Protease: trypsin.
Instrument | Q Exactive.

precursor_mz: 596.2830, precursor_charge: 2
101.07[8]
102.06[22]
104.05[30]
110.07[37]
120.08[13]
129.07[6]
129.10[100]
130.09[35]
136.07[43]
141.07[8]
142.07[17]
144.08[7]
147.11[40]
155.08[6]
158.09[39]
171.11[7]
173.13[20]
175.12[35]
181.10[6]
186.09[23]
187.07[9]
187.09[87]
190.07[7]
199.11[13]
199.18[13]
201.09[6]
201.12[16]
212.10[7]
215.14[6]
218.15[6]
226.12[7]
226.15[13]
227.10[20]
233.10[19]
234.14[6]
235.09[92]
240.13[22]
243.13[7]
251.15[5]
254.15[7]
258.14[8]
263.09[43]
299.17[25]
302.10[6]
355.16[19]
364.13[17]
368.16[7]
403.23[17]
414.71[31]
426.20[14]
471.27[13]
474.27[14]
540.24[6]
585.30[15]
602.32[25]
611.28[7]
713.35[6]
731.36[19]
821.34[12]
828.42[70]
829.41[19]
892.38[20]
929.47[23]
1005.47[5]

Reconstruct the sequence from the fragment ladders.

The precursor has m/z 596.2830 and charge 2+, which gives a neutral mass of 1190.551 Da.

y-ion ladder, read starting at the C-terminus, from H2O plus a proton (19.018):
y1 147.11: +128.09 = K
y2 218.15: +71.04 = A
y4 403.23: +185.08 = a gap that may be A + N, or G + Q (this step gives no order)
y5 474.27: +71.04 = A
y6 602.32: +128.05 = Q
y7 731.36: +129.04 = E
y8 828.42: +97.06 = P
y9 929.47: +101.05 = T
Taking the last y ion from MH+ leaves 262.09 = a gap that may be D + F, or M + M (this step gives no order)

b series, read from the N-terminus, starting from a proton (1.007):
b2 263.09: +262.08 = a gap that may be D + F, or M + M (this step gives no order)
b3 364.13: +101.04 = T

So far the sequence reads (262.08 Da)TPEQA(185.08 Da)AK, with masses in place of the unread parts.

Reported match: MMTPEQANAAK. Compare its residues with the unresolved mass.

262.08 Da is MM, whose residues add up to 262.081.
185.08 Da is NA, whose residues add up to 185.080.
The whole peptide comes to 1190.542 Da, against 1190.551 measured.

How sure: 0.90
Fragment assignments: [(101.07, "imm Q"), (102.06, "imm E"), (104.05, "imm M"), (129.10, "y1-H2O"), (130.09, "y1-NH3"), (147.11, "y1"), (201.12, "y2-NH3"), (218.15, "y2"), (235.09, "a2"), (263.09, "b2"), (355.16, "int(PEQ)"), (364.13, "b3"), (403.23, "y4"), (414.71, "y8²⁺"), (426.20, "int(PEQA)"), (474.27, "y5"), (540.24, "int(PEQAN)"), (585.30, "y6-NH3"), (602.32, "y6"), (611.28, "int(PEQANA)"), (713.35, "y7-H2O"), (731.36, "y7"), (828.42, "y8"), (929.47, "y9")]